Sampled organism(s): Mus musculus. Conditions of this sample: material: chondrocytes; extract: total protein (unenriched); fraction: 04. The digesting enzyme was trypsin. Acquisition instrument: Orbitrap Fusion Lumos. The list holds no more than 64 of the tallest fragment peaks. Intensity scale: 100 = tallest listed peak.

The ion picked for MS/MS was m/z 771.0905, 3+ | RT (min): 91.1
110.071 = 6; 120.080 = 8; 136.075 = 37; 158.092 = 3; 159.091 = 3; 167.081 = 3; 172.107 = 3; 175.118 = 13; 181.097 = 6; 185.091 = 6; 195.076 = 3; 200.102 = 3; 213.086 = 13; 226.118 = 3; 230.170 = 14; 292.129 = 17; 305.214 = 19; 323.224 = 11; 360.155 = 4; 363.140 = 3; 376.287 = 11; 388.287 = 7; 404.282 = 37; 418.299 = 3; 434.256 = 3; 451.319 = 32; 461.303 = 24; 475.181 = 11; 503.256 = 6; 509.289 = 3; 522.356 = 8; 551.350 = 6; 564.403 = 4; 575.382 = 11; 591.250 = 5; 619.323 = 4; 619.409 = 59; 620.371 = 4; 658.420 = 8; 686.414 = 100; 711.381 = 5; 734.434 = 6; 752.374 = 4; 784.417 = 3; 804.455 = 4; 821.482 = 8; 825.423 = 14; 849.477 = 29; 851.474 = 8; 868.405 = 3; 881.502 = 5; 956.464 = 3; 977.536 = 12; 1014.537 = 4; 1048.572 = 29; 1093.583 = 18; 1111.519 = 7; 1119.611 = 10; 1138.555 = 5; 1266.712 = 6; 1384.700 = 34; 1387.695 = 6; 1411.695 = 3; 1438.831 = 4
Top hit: (+304.21)-VGPQYQAAVPDFDPAK(+304.21)
P(correct): 0.99
Lower-ranked matches: n/a
Modifications: a TMTpro tag on the N-terminus and a TMTpro tag on K16
Molecular formula: C94[13C]14H165N21[15N]4O30
Monoisotopic mass: 2310.2505 Da
Precursor mass error: -0.4 ppm
Species: Mus musculus
Precursor neutral mass: 2310.250 Da
Order not fixed by the main ion series: P3-Q4, P10-D11
Interpreted peaks: 120.080 [Imm-F]; 136.075 [Imm-Y]; 172.107 [internal-QA-CO]; 185.091 [internal-PD-CO]; 200.102 [internal-QA]; 213.086 [internal-PD]; 226.118 [internal-PQ]; 292.129 [internal-QY]; 305.214 [tag ion]; 360.155 [internal-PDF]; 376.287 [a1]; 404.282 [b1]; 451.319 [y1]; 461.303 [b2]; 475.181 [internal-PDFD]; 522.356 [y2]; 619.409 [y3]; 658.420 [a4]; 686.414 [b4]; 734.434 [y4]; 821.482 [a5]; 849.477 [b5]; 881.502 [y5]; 977.536 [b6]; 1048.572 [b7]; 1093.583 [y7]; 1119.611 [b8]